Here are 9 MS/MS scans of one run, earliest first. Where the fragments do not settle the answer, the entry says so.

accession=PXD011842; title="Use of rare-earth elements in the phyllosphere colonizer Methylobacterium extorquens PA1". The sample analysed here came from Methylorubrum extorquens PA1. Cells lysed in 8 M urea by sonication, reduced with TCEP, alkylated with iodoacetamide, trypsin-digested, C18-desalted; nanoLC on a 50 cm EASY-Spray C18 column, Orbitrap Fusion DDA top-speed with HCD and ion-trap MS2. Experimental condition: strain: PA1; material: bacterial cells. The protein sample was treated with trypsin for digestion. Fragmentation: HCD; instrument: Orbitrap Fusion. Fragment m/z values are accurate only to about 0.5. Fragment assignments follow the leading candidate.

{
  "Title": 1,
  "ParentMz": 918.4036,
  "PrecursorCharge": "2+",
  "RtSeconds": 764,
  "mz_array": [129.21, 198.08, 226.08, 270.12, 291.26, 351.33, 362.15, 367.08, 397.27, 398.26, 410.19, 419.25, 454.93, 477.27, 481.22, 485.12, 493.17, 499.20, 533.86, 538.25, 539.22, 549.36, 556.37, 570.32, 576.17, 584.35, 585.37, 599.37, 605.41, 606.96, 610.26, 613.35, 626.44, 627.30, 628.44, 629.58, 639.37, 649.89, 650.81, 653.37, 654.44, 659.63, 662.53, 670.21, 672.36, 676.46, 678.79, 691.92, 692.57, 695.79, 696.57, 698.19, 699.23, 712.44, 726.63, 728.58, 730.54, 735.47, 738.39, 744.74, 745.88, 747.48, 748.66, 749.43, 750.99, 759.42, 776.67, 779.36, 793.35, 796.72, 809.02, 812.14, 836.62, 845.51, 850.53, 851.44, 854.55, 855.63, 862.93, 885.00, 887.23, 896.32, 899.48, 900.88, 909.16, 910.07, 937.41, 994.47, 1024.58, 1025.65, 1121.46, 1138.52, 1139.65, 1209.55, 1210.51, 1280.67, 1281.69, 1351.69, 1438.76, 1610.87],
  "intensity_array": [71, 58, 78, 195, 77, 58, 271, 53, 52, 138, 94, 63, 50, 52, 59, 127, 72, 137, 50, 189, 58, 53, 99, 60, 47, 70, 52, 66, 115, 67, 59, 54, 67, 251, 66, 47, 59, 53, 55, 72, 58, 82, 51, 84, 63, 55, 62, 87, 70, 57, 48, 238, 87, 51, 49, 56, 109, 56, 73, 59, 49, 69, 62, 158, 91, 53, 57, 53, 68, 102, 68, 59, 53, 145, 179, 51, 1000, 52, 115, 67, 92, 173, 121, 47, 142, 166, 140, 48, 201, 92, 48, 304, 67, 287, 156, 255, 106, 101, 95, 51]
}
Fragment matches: nothing assigned
Best match: unidentified
Precursor neutral mass: 1834.793 Da

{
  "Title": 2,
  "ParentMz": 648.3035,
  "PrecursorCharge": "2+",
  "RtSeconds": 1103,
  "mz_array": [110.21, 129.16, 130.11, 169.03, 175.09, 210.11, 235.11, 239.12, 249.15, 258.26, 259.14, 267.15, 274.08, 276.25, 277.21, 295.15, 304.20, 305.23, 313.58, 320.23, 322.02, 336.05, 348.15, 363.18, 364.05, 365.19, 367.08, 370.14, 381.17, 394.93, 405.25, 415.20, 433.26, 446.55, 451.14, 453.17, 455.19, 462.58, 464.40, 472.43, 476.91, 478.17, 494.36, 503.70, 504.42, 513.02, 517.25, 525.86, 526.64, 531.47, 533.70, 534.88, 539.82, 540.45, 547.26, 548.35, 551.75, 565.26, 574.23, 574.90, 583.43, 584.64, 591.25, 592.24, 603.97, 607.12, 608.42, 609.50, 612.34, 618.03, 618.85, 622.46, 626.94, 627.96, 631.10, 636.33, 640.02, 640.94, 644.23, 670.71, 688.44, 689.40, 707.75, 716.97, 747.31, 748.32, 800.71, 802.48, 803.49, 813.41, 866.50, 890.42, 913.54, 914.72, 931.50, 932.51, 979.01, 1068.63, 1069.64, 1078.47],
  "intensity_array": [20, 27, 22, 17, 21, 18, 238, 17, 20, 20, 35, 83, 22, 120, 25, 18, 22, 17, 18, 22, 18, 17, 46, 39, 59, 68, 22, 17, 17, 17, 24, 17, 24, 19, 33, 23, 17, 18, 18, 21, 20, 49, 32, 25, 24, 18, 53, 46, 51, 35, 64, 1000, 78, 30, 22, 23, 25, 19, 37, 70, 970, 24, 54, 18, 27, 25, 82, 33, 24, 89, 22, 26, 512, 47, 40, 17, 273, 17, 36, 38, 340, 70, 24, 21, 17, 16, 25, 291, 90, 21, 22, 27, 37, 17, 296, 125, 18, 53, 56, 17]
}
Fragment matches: nothing assigned
Best match: unidentified
Precursor neutral mass: 1294.592 Da

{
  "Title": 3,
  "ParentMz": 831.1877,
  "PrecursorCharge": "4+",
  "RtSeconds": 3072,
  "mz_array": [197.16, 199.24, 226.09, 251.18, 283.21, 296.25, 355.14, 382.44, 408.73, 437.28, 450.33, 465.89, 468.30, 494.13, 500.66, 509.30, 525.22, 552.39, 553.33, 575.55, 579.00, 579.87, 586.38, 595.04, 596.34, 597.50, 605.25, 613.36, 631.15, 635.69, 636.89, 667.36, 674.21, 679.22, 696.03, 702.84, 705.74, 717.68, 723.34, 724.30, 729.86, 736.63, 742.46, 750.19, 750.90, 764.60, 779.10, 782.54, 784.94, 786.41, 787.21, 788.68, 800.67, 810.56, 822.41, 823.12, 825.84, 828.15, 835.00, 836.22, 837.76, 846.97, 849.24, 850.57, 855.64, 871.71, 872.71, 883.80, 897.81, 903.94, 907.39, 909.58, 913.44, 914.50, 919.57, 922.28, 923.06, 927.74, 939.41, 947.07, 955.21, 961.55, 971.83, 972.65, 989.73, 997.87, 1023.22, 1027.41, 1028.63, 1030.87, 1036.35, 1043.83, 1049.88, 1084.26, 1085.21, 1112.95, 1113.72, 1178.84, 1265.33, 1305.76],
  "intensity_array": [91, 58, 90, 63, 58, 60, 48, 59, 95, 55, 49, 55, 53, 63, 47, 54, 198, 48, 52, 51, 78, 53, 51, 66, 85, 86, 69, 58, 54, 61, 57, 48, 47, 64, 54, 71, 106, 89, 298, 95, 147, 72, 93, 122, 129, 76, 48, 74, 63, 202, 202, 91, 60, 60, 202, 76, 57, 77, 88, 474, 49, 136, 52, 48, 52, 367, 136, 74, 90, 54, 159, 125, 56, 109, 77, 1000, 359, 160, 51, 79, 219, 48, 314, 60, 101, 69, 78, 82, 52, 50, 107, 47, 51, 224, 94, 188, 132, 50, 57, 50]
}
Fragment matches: nothing assigned
Best match: unassigned
Precursor neutral mass: 3320.722 Da

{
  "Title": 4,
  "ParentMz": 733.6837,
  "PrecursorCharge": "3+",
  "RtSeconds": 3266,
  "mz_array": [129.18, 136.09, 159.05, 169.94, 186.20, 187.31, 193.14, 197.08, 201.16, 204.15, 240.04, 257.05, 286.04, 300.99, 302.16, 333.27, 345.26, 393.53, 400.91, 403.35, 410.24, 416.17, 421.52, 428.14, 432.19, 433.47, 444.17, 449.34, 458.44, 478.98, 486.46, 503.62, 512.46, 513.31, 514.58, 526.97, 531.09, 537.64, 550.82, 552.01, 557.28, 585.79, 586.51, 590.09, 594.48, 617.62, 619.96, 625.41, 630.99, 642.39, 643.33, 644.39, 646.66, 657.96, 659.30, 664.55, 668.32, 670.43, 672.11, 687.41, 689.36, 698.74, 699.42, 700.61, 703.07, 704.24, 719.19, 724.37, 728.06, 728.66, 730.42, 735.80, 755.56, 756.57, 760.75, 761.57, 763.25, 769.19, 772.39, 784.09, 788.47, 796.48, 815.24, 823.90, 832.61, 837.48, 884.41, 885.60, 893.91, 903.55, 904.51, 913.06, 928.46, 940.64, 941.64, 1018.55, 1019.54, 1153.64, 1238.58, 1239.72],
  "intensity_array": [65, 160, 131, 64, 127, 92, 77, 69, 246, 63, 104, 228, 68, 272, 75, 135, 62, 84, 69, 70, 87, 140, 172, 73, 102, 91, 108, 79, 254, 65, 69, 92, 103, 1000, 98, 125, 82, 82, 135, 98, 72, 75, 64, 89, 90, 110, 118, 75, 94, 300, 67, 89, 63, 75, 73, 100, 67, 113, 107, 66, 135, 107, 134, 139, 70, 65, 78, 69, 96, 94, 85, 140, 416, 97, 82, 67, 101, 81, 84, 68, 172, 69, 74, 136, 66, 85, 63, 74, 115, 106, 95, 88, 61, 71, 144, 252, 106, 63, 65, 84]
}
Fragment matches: nothing assigned
Best match: no confident match
Precursor neutral mass: 2198.029 Da

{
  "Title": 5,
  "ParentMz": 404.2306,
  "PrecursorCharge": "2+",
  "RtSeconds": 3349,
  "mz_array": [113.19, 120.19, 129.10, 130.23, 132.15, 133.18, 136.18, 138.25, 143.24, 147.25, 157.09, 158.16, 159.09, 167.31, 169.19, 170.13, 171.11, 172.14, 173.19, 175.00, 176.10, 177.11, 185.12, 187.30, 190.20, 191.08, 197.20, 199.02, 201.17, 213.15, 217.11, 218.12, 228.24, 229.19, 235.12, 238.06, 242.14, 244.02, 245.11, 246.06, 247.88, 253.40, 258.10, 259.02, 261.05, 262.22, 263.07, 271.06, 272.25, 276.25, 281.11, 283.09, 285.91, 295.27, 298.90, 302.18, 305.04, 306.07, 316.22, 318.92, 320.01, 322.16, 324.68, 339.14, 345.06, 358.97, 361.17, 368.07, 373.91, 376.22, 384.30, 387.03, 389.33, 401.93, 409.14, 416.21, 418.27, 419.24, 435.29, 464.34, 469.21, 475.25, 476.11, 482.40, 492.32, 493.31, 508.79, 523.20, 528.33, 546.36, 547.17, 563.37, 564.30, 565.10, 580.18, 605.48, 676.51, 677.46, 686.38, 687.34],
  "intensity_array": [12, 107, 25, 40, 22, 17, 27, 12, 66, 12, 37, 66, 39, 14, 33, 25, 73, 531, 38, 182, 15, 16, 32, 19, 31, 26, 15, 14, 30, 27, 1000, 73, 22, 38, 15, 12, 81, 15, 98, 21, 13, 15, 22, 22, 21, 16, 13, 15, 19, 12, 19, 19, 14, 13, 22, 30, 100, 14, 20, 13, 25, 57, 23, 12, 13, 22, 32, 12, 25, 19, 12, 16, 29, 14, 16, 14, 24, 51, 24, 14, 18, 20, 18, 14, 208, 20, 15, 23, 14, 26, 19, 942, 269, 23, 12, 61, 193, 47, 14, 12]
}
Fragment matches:
120.19 imm(F)
157.09 y_1-H2O
175.00 y_1
217.11 a_2
245.11 b_2
316.22 b_3
322.16 y_2
418.27 y_3-NH3
435.29 y_3
492.32 y_4
493.31 y_4 isotope
563.37 y_5
564.30 y_5 isotope
676.51 y_6
677.46 y_6 isotope
Best match: MIAGLFR [95%]
Monoisotopic mass: 806.4473 Da; Share of listed intensity explained: 55%; Precursor neutral mass: 806.447 Da; Stretches of unproven order: none

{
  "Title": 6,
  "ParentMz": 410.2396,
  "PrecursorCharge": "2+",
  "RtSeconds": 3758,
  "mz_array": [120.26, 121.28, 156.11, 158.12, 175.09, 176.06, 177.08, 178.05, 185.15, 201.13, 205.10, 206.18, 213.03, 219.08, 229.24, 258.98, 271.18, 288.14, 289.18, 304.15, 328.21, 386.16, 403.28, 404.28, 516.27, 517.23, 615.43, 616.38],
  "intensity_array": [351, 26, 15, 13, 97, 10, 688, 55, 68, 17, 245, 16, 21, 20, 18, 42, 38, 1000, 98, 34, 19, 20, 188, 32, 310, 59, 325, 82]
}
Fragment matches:
175.09 y_1
177.08 a_2
205.10 b_2
271.18 y_2-NH3
288.14 y_2
304.15 b_3
403.28 y_3
404.28 y_3 isotope
516.27 y_4
517.23 y_4 isotope
615.43 y_5
616.38 y_5 isotope
Best match: GFVLDLR [85%]
Monoisotopic mass: 818.4650 Da; Share of listed intensity explained: 79%; Precursor neutral mass: 818.465 Da; Stretches of unproven order: G1-F2

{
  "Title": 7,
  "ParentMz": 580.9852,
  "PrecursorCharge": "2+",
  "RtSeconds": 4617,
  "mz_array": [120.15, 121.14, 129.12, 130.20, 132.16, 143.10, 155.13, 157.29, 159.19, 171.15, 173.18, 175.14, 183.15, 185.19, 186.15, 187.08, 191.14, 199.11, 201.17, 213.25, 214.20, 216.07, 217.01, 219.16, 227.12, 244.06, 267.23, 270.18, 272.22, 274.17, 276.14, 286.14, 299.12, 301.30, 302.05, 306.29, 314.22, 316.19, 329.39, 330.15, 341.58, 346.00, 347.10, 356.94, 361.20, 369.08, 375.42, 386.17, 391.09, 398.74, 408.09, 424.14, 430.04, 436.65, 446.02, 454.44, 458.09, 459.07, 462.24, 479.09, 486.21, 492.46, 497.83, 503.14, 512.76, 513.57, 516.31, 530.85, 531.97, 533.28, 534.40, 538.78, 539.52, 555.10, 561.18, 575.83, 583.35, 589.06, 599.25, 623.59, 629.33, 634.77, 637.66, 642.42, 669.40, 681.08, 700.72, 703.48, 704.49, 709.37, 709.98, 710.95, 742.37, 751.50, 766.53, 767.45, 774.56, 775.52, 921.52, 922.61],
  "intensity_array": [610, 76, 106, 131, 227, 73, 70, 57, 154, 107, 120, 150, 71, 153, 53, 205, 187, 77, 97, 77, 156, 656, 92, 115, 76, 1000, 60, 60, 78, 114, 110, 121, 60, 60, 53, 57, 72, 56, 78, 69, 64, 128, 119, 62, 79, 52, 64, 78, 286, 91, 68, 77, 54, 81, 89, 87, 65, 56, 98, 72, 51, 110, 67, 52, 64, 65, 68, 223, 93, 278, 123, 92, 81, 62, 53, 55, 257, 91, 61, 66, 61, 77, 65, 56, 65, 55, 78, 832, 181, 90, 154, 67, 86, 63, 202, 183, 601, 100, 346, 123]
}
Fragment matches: nothing assigned
Best match: no reliable match
Precursor neutral mass: 1159.956 Da

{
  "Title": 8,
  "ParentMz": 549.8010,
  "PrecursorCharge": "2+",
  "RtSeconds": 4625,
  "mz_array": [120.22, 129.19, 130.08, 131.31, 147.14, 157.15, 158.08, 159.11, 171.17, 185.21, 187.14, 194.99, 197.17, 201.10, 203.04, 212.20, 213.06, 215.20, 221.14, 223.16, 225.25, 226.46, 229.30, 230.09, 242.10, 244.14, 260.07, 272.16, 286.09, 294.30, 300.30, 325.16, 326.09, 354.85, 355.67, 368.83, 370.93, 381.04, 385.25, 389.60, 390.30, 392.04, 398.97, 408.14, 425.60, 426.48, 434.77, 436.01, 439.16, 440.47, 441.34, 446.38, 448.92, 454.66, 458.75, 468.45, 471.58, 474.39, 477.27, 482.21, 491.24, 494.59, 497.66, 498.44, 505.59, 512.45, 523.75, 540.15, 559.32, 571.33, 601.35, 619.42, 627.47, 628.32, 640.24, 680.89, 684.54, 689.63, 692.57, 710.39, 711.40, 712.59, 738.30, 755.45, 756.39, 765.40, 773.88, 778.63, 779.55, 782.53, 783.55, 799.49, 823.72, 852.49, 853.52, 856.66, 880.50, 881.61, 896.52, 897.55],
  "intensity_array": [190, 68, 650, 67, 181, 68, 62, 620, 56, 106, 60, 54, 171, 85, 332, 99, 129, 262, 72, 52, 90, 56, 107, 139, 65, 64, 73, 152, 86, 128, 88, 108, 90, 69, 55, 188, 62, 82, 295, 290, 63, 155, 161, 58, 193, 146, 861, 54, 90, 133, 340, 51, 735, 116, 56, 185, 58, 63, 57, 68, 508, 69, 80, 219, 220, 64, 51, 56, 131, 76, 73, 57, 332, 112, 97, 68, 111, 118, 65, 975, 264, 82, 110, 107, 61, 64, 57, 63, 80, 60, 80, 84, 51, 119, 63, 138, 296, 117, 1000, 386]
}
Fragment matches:
159.11 imm(W)
185.21 y_2-H2O
201.10 a_2
203.04 y_2
229.30 b_2
385.25 b_3
448.92 b_7²⁺
498.44 b_4
601.35 y_5
710.39 b_6
711.40 b_6 isotope
852.49 y_7-H2O
896.52 b_7
897.55 b_7 isotope
Best match: LDRLPDWLA [70%]
Precursor neutral mass: 1097.587 Da

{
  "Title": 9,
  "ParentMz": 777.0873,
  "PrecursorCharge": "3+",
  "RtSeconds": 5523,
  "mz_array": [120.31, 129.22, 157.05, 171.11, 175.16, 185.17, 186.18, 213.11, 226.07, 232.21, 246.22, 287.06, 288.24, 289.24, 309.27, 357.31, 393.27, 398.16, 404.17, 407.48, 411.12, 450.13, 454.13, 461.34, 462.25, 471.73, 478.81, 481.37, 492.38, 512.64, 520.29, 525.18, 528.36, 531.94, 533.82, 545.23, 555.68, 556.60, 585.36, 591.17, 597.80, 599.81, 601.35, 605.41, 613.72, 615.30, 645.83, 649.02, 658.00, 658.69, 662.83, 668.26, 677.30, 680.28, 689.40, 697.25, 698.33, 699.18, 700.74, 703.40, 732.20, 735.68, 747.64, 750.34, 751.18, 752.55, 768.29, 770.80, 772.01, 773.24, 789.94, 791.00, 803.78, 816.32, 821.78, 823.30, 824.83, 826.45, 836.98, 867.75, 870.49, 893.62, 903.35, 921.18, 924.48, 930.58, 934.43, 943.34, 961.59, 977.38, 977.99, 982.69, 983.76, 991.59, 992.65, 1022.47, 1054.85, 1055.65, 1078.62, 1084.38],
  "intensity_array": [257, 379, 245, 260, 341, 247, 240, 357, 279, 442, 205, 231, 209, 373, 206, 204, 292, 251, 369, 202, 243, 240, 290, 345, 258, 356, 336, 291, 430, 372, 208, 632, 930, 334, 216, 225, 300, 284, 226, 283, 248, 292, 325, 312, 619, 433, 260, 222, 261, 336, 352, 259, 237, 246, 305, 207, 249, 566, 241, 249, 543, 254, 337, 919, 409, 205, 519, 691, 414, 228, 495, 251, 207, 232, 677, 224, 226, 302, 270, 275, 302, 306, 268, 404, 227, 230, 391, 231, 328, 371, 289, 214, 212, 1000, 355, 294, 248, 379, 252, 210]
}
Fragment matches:
129.22 b_2
175.16 y_1
226.07 b_3
232.21 y_2
404.17 y_4
461.34 y_5
528.36 b_11²⁺
613.72 b_13²⁺
698.33 b_15²⁺
750.34 y_7
751.18 y_7 isotope
870.49 b_18²⁺
934.43 y_9
991.59 y_10
992.65 y_10 isotope
1055.65 b_11
Best match: AGPLHLPNLAALGLGLAC[Carbamidomethyl]EGATGR [98%]
Monoisotopic mass: 2328.2372 Da; Share of listed intensity explained: 24%; Protein's organism: Methylorubrum extorquens; Precursor neutral mass: 2328.240 Da; Stretches of unproven order: A1-G2, L4-A11, L12-G13, L16-A17, A21-T22